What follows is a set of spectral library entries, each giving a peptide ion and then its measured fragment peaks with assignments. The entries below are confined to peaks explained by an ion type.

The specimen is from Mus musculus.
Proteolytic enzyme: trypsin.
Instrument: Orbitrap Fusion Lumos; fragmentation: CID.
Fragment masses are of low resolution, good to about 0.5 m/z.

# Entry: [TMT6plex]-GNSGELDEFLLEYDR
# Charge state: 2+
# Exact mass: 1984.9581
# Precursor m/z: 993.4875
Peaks
401.39   13 [b2]; 453.18   20 [y3]; 488.22   11 [b3]
582.33   11 [y4]; 646.42   14 [a5]; 674.10   20 [b5]
695.45   13 [y5]; 787.28   26 [b6]; 788.27   13 [b6 M+1]
902.35   100 [b7]; 955.49   32 [y7]; 1031.44   30 [b8]
1032.51   23 [b8 M+1]; 1084.37   38 [y8]; 1199.29   7 [y9]
1291.68   12 [b10]; 1533.89   20 [b12]; 1811.94   16 [b14]
P(correct): 99%